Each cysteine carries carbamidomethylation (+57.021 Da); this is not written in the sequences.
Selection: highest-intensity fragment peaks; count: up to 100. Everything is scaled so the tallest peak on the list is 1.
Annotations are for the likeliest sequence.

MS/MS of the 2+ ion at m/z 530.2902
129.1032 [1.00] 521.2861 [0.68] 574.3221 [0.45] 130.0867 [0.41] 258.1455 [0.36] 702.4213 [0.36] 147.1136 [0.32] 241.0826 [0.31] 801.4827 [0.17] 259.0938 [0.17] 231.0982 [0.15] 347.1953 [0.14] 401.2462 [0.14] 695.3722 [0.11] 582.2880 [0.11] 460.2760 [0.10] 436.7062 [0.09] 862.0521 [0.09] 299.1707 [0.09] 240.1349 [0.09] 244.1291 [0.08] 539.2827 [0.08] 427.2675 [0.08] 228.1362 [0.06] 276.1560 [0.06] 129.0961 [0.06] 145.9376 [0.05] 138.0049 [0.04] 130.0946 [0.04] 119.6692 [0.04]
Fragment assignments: y_1-H2O+ at 129.1032; y_1-NH3+ at 130.0867; y_1+ at 147.1136; internal-NL at 228.1362; a_2+ at 231.0982; b_2-H2O+ at 241.0826; y_2-H2O+ at 258.1455; b_2+ at 259.0938; y_2+ at 276.1560; internal-NLA at 299.1707; y_3+ at 347.1953; y_7++ at 401.2462; internal-KNLA at 427.2675; y_4+ at 460.2760; precursor-H2O++ at 521.2861; y_5+ at 574.3221; b_5-H2O+ at 582.2880; b_6-H2O+ at 695.3722; y_6+ at 702.4213; y_7+ at 801.4827
Candidate peptides:
1. EEVKNLAEK [very strong, 99%]
Modifications: none | Chemical formula: C45H78N12O17 | Monoisotopic mass: 1058.5608 Da | Matched intensity: 89% | Bond coverage: 7 of 8 | Species: Homo sapiens | Neutral mass: 1058.566 Da

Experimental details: Derived from Homo sapiens. Frag. method: HCD.